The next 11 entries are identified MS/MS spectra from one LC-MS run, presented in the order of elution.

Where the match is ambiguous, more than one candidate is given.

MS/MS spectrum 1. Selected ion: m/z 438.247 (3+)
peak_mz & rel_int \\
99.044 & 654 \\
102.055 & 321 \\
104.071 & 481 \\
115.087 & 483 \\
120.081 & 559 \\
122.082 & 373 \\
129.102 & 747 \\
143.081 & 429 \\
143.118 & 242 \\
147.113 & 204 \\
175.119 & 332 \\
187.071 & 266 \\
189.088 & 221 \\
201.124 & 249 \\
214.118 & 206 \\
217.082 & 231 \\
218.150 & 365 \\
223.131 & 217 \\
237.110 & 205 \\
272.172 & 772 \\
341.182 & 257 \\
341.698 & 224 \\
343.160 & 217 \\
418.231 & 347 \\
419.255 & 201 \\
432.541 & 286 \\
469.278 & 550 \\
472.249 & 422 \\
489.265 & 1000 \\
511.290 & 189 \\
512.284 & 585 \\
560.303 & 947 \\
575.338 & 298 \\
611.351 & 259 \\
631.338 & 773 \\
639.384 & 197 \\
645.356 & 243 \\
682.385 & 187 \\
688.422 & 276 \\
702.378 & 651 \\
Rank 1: (+43.01)-KPGSVVAAAAAEAK (0.99)
Species: Homo sapiens
Observed mass: 1311.719 Da
Matched peaks: {"immonium E": 102.055, "y1-H2O": 129.102, "y1": 147.113, "y2-NH3": 201.124, "int. AAA": 214.118, "y2": 218.150, "int. PGSV": 341.182, "b7 2+": 341.698, "int. AAAE": 343.160, "y4": 418.231, "y5": 489.265, "int. PGSVVA": 511.290, "b5": 512.284, "y6": 560.303, "b6": 611.351, "y7": 631.338, "b7": 682.385, "y8": 702.378}

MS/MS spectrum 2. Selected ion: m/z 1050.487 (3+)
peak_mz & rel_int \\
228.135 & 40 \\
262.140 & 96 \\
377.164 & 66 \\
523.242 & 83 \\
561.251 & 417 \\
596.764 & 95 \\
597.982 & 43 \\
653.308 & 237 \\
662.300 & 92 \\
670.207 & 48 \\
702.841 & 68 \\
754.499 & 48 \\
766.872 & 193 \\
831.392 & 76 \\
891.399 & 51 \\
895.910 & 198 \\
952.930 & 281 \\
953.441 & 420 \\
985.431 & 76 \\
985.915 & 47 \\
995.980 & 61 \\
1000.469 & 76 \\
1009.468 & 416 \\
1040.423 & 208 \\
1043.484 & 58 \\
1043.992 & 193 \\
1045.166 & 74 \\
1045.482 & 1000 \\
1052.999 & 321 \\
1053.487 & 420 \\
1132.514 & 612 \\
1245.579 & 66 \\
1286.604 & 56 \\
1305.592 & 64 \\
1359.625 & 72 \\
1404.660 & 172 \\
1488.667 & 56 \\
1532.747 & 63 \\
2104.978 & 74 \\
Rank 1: VDLHTSGEHSELVQEENLSPGTQTPSN(+0.98)DK (0.99)
Species: Homo sapiens
Observed mass: 3148.439 Da
Matched peaks: {"int. VQ": 228.135, "y2": 262.140, "y3": 377.164, "y10 2+": 523.242, "y5": 561.251, "b11 2+": 596.764, "b12 2+": 653.308, "y6": 662.300, "b13 2+": 702.841, "b14 2+": 766.872, "b15 2+": 831.392, "y8": 891.399, "b16 2+": 895.910, "b17 2+": 952.930, "b18-H2O 2+": 1000.469, "b18 2+": 1009.468, "y19 2+": 1043.992, "y10": 1045.482, "b19 2+": 1052.999, "y11": 1132.514, "y12": 1245.579, "b24-NH3 2+": 1286.604, "b12": 1305.592, "y13": 1359.625, "b13": 1404.660, "y14": 1488.667, "b14": 1532.747, "b19": 2104.978}

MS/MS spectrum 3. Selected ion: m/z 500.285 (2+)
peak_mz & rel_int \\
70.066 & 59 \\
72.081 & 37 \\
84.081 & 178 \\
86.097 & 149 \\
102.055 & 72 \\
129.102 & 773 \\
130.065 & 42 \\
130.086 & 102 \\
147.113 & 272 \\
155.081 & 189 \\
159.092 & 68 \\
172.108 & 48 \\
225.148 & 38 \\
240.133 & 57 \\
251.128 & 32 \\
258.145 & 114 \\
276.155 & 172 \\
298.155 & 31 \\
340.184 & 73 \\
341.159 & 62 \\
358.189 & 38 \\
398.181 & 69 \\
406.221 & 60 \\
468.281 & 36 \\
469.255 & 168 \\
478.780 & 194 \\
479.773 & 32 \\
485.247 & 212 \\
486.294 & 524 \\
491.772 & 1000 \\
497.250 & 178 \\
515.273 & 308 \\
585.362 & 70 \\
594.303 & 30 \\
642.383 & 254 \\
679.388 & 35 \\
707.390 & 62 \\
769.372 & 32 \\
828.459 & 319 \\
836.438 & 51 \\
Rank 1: (+43.01)-KWGVPIEK (0.99)
Species: Homo sapiens
Observed mass: 998.555 Da
Matched peaks: {"immonium P": 70.066, "immonium V": 72.081, "immonium K-NH3": 84.081, "immonium L/I": 86.097, "immonium E": 102.055, "y1-H2O": 129.102, "y1-NH3": 130.086, "y1": 147.113, "immonium W": 159.092, "b1": 172.108, "y2-H2O": 258.145, "y2": 276.155, "int. PIE": 340.184, "b2-NH3": 341.159, "b2": 358.189, "b3-NH3": 398.181, "y7-NH3 2+": 406.221, "y4-H2O": 468.281, "y4": 486.294, "precursor-NH3 2+": 491.772, "b4-NH3": 497.250, "y5": 585.362, "b5-NH3": 594.303, "y6": 642.383, "b6-NH3": 707.390, "y7": 828.459, "b7-NH3": 836.438}

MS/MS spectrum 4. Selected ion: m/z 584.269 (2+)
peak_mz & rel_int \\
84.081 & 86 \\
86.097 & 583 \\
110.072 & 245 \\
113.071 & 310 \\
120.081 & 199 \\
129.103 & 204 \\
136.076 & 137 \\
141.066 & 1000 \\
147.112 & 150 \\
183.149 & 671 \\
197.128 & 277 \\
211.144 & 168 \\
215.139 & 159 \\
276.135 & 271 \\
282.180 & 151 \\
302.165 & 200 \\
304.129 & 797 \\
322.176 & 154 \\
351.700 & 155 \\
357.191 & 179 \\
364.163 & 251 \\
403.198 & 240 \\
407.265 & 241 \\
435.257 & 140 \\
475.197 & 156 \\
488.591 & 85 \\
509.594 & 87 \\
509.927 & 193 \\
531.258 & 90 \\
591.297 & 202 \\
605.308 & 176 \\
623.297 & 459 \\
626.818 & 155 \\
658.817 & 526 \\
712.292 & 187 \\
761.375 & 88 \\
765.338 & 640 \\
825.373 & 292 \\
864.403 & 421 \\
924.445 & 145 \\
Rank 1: (+43.01)-PYVC(+57.02)IQC(+57.02)GK (0.99)
Species: Homo sapiens
Observed mass: 1166.523 Da
Matched peaks: {"immonium K-NH3": 84.081, "immonium L/I": 86.097, "a1": 113.071, "y1-H2O": 129.103, "immonium Y": 136.076, "b1": 141.066, "y1": 147.112, "a2": 276.135, "b2": 304.129, "y3": 364.163, "b3": 403.198, "y4-NH3": 475.197, "y5": 605.308, "y6": 765.338, "y7": 864.403}

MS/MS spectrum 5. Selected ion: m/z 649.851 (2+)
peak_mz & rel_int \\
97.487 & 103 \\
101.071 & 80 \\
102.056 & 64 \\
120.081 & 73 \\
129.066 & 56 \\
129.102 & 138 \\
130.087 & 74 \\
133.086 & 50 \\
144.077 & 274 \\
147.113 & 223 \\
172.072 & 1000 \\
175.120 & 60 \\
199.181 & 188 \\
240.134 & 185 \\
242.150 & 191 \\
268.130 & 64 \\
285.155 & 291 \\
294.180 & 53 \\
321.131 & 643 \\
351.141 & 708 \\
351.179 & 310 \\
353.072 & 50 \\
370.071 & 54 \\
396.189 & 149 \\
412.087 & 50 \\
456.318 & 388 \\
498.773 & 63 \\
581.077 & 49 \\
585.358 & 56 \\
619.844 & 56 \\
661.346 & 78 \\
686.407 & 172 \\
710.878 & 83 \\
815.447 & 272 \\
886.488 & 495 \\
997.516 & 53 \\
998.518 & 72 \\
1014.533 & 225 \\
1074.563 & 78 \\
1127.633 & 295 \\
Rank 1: (+43.01)-QLQAETEPIVK (0.99)
Species: Homo sapiens
Observed mass: 1297.687 Da
Matched peaks: {"immonium Q": 101.071, "immonium E": 102.056, "y1-H2O": 129.102, "y1-NH3": 130.087, "a1": 144.077, "y1": 147.113, "b1": 172.072, "int. LQ": 242.150, "b2-NH3": 268.130, "b2": 285.155, "b3-NH3": 396.189, "y4": 456.318, "y9-H2O 2+": 498.773, "y5": 585.358, "y6": 686.407, "y7": 815.447, "y8": 886.488, "y9-NH3": 997.516, "y10": 1127.633}

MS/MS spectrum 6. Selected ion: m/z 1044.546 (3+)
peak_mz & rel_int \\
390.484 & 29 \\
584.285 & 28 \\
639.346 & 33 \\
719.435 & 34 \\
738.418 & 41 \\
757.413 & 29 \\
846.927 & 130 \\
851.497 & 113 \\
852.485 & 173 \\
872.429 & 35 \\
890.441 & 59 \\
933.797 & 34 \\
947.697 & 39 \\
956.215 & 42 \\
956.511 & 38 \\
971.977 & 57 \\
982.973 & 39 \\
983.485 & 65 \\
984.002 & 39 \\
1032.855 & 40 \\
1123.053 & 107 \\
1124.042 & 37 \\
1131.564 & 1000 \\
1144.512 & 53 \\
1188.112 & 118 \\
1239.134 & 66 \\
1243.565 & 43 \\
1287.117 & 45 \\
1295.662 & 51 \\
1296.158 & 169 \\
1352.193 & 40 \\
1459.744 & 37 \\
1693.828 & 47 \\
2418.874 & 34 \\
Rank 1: LVNTLNTIPSLGQSPGPVVVSNNSSAHGSQR selected as M+1 (0.90)
Species: Homo sapiens
Observed mass: 3130.616 Da (M+1 peak)
Matched peaks: {"y5": 584.285, "b7-H2O": 738.418, "y17 2+": 846.927, "b8-H2O": 851.497, "b8-NH3": 852.485, "y18 2+": 890.441, "y20 2+": 982.973, "y23-NH3 2+": 1123.053, "y23 2+": 1131.564, "y11": 1144.512, "y24 2+": 1188.112, "y12": 1243.565, "y26 2+": 1295.662, "y26 2+ 13C": 1296.158, "y27 2+": 1352.193, "y29 2+": 1459.744}

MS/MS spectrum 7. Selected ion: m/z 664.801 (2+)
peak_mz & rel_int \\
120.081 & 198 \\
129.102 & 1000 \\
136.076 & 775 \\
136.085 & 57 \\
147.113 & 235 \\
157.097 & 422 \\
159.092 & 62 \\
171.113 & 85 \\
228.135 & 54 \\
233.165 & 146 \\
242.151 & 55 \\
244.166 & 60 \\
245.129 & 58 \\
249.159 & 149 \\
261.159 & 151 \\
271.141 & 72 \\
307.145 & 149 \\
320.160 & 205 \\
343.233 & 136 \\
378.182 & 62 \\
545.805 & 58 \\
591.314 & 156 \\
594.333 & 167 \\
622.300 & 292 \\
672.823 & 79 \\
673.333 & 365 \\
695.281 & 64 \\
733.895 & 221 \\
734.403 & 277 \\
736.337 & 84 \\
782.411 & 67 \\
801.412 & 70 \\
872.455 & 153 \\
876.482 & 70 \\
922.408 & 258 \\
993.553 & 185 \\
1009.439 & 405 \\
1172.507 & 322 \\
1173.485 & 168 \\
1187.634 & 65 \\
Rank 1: (+43.01)-IYSGENPFAC(+57.02)K (0.99)
Species: Homo sapiens
Observed mass: 1327.587 Da
Matched peaks: {"immonium F": 120.081, "a1": 129.102, "immonium Y": 136.076, "y1": 147.113, "b1": 157.097, "int. PF": 245.129, "y2": 307.145, "b2": 320.160, "y3": 378.182, "y5": 622.300, "y6": 736.337, "y8": 922.408, "y9": 1009.439, "y10": 1172.507}

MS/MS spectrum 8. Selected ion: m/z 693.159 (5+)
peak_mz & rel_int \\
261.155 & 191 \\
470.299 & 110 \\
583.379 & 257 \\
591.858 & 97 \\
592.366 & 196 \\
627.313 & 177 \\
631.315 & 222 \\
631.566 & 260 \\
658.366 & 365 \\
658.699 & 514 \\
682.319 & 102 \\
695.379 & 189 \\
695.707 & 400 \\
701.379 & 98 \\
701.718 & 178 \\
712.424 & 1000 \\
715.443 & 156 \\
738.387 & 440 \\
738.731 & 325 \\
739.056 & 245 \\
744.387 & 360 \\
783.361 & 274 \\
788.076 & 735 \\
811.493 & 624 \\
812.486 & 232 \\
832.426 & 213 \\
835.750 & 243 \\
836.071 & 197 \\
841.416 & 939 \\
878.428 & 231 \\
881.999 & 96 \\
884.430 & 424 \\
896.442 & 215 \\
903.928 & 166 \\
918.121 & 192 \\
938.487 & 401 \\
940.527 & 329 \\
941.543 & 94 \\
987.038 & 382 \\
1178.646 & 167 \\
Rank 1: KLVELEVEC(+57.02)MEEPNHLDVDLETRIPVINK (0.90)
Species: Homo sapiens
Observed mass: 3460.759 Da
Matched peaks: {"y2": 261.155, "b4": 470.299, "b5": 583.379, "y10 2+": 591.858, "y17 3+": 658.366, "y17 3+ 13C": 658.699, "y18 3+": 701.379, "y18 3+ 13C": 701.718, "b6": 712.424, "y19 3+": 744.387, "y20 3+": 788.076, "b7": 811.493, "y21 3+": 841.416, "y22 3+": 884.430, "b8": 940.527, "y17 2+": 987.038}

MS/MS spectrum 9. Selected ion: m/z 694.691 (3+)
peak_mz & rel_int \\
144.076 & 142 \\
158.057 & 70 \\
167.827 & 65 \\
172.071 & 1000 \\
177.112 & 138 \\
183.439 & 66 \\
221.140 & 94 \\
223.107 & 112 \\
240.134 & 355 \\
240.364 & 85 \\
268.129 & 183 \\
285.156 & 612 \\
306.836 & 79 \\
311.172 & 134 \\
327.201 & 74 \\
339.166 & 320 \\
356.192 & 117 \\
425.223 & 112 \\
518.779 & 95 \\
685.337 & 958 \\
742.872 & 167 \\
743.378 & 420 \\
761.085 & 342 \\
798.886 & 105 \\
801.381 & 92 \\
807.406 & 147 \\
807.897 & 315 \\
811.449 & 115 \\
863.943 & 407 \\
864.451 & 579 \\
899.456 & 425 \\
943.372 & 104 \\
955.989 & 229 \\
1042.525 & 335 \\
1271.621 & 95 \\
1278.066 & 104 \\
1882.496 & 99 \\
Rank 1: (+43.01)-QLALETIDINKDPYFMK (0.90)
Species: Homo sapiens
Observed mass: 2081.051 Da
Matched peaks: {"a1": 144.076, "b1": 172.071, "b2-NH3": 268.129, "b2": 285.156, "b3-NH3": 339.166, "b3": 356.192, "y3": 425.223, "y5": 685.337, "y12 2+": 742.872, "y13-NH3 2+": 798.886, "y13 2+": 807.406, "y14 2+": 863.943, "y14 2+ 13C": 864.451, "y15 2+": 899.456, "y16 2+": 955.989}

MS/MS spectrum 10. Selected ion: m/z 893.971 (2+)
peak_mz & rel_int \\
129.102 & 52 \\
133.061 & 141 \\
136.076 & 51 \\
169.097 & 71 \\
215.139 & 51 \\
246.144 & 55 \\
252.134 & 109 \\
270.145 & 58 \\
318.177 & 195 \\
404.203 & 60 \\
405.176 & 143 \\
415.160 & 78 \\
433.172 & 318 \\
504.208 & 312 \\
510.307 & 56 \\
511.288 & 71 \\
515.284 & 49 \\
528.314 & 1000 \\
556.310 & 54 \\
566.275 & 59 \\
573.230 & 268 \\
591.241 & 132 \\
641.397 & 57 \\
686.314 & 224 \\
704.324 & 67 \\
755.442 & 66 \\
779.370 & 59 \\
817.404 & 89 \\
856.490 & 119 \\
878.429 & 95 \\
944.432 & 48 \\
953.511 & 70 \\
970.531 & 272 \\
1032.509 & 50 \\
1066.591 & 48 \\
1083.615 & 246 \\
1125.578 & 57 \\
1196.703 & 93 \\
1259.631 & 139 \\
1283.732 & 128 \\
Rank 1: (-17.03)-QSSFASLLNTNIPIGNK (0.99)
Species: Homo sapiens
Observed mass: 1785.927 Da
Matched peaks: {"y1-H2O": 129.102, "y3": 318.177, "a4": 405.176, "b4-H2O": 415.160, "b4": 433.172, "b5": 504.208, "y5-NH3": 511.288, "y5": 528.314, "b6-H2O": 573.230, "b6": 591.241, "y6": 641.397, "b7-H2O": 686.314, "b7": 704.324, "y7": 755.442, "b8": 817.404, "y8": 856.490, "y9-NH3": 953.511, "y9": 970.531, "y10-NH3": 1066.591, "y10": 1083.615, "y11": 1196.703, "b12": 1259.631, "y12": 1283.732}

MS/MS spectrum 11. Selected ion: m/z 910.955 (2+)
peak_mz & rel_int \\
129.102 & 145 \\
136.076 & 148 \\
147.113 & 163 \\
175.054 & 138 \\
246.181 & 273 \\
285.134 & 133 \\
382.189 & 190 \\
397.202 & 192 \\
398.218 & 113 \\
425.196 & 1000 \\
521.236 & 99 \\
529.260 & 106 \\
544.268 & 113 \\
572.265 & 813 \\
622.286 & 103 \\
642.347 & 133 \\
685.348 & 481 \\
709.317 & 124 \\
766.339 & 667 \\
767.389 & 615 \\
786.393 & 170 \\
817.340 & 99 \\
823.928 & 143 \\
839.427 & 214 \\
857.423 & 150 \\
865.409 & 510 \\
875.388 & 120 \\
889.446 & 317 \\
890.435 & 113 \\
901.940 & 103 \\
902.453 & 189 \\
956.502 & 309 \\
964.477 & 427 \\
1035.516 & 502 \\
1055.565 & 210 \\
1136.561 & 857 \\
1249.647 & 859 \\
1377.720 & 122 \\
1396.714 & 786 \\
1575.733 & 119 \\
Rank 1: (+43.01)-MLHFLTAVVGSTC(+57.02)DVK (0.99)
Species: Homo sapiens
Observed mass: 1819.895 Da
Matched peaks: {"y1-H2O": 129.102, "y1": 147.113, "b1": 175.054, "y2": 246.181, "int. HF": 285.134, "a3": 397.202, "int. LHF": 398.218, "b3": 425.196, "y4": 521.236, "a4": 544.268, "b4": 572.265, "y5": 622.286, "b5": 685.348, "y6": 709.317, "y7": 766.339, "y14 2+": 767.389, "b6": 786.393, "y15 2+": 823.928, "b7-H2O": 839.427, "y8": 865.409, "b8": 956.502, "y9": 964.477, "y10": 1035.516, "b9": 1055.565, "y11": 1136.561, "y12": 1249.647, "y13": 1396.714, "b14": 1575.733}

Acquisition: Organism(s): Homo sapiens. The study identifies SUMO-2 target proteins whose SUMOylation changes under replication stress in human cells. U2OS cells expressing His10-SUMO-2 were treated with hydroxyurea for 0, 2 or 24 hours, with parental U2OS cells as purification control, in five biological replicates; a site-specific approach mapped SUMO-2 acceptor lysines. Conditions of this sample: strain: U2OS; extract: His10-SUMO-2 conjugate purification (denaturing). The enzyme used for digestion was trypsin. How were the ions fragmented? By HCD.